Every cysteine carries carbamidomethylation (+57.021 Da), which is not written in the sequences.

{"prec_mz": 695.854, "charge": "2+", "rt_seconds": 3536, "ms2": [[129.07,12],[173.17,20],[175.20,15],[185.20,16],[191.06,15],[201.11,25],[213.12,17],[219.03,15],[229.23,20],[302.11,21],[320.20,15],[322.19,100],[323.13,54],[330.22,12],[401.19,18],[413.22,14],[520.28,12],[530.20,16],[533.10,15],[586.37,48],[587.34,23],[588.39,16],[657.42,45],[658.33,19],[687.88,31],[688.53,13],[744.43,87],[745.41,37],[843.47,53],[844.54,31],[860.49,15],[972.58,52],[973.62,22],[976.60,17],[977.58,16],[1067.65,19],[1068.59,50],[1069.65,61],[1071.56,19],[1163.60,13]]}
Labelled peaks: y1 at 175.20, y6 at 586.37, y7 at 657.42, y8 at 744.43, y9 at 843.47, y10 at 972.58, y11 at 1071.56, b2 at 219.03, b3 at 320.20, y9-H2O^2+ at 413.22, b2-H2O at 201.11, b3-H2O at 302.11, b4-H2O at 401.19, b5-H2O at 530.20, a2 at 191.06, a5 at 520.28, y6 M+1 at 587.34, y7 M+1 at 658.33, y8 M+1 at 745.41, y9 M+1 at 844.54, y10 M+1 at 973.62
Leading candidate: SMTVEVSAPSGIGR [0.99]
PTMs: none | Molecular formula: C57H99N17O21S | Monoisotopic mass: 1389.6922 Da | Cleavages seen: 8 of 13 | Protein match: Pregnancy-specific beta-1-glycoprotein 5 (PSG5, Q15238) | Position in protein: 315-328 | Organism: Homo sapiens | Precursor neutral mass: 1389.693 Da | Order not shown by the fragments: S1-M2, P9-G13

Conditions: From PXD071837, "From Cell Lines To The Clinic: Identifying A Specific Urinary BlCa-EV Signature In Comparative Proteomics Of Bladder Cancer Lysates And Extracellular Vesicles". organism=Homo sapiens. Proteins were subjected to digestion with trypsin. Run on Orbitrap Eclipse, fragmented with HCD. Fragment m/z values are accurate only to about 0.5.